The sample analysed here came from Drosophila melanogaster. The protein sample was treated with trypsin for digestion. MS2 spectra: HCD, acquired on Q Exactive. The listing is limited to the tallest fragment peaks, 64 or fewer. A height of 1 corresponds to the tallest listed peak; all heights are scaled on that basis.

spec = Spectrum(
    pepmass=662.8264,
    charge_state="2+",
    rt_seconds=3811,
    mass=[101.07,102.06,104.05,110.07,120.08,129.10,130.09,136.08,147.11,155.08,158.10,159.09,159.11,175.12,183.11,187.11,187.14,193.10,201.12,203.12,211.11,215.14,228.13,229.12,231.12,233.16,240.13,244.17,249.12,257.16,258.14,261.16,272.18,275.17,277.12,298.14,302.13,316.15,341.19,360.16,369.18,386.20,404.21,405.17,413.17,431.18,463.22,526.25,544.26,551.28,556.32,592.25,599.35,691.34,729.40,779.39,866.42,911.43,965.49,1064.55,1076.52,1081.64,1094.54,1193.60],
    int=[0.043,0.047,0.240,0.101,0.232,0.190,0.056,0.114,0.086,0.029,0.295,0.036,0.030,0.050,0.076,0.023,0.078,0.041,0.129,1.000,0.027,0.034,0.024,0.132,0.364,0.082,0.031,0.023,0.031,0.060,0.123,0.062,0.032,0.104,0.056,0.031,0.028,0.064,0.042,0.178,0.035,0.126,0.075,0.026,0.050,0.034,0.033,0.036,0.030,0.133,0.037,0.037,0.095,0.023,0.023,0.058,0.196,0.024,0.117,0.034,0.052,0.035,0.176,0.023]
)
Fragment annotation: 147.11 = y1; 275.17 = y2; 404.21 = y3; 551.28 = y4; 779.39 = y6; 866.42 = y7; 965.49 = y8; 1094.54 = y9; 1193.60 = y10; 231.12 = b2; 360.16 = b3; 129.10 = y1-H2O; 130.09 = y1-NH3; 257.16 = y2-H2O; 258.14 = y2-NH3; 386.20 = y3-H2O; 1076.52 = y9-H2O; 203.12 = a2; 159.11 = int VS-CO; 187.11 = int VS; 201.12 = int VE-CO; 211.11 = int VE-H2O; 229.12 = int VE; 233.16 = int LF-CO; 249.12 = int FE-CO; 261.16 = int LF; 277.12 = int FE; 298.14 = int EVS-H2O; 302.13 = int VSD; 316.15 = int EVS; 431.18 = int EVSD; 463.22 = int SDLF; 101.07 = Q immonium; 102.06 = E immonium; 104.05 = M immonium; 120.08 = F immonium
Peptide candidates:
1) MVEVSDLFEQK | 99%
Modified residues: none; Chemical formula: C58H93N13O20S; Mass error: +0.1 ppm; Intensity explained: 75%; Bond coverage: 9 of 10; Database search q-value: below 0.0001; From protein: Poly(A) RNA polymerase, mitochondrial (MTPAP, O46102); Residues the ladder does not order: D6-L7